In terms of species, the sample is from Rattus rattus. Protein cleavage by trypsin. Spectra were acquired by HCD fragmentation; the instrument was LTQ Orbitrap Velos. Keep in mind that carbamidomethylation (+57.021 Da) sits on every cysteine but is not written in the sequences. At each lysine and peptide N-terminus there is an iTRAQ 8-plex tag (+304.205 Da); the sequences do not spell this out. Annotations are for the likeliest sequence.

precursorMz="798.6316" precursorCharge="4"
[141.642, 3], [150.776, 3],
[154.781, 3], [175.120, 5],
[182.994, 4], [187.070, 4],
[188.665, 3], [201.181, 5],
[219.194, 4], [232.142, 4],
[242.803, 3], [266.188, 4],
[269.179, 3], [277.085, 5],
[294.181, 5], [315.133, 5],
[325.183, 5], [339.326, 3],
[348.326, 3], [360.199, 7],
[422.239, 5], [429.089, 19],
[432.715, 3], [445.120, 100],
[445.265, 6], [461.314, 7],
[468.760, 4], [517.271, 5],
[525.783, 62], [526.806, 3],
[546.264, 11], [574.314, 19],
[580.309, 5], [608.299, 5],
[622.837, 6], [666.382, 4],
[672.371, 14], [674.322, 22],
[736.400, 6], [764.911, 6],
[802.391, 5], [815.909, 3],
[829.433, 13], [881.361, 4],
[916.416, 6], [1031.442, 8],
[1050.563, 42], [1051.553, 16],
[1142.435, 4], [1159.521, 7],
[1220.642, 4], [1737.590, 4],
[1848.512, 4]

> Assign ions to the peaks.
175.12 = y1 +R, 232.14 = y2 +G, 360.20 = y3 +Q, 546.26 = y5 +GE, 674.32 = y7 +GA, 802.39 = y8 +Q, 916.42 = y9 +N, 1031.44 = y10 +D, 1159.52 = y12 +GA, 461.31 = b1 +R, 468.76 = b5^2, 1050.56 = b6 +N, 525.78 = b6^2, 574.31 = b7^2 +P, 622.84 = b8^2 +P, 672.37 = b9^2 +V, 736.40 = b10^2 +Q, 764.91 = b11^2 +G, 829.43 = b12^2 +E, 517.27 = b6-17^2, 187.07 = int GE, 277.09 = int M(+15.99)E, 294.18 = int PPV, 315.13 = int QGE, 325.18 = int PVQ, 422.24 = int PPVQ, 608.30 = int PPVQGE, 1051.55 = b6+i

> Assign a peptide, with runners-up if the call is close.
1. RPQYSNPPVQGEVM(+15.99)EGADNQGAGEQGR (high, 99%)

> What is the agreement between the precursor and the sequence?
The error is -1.0 ppm, given a calculated m/z of 798.6324.

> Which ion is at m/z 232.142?
The peak at m/z 232.142 is the ion y2, which here means the last 2 residues (GR), charge 1+.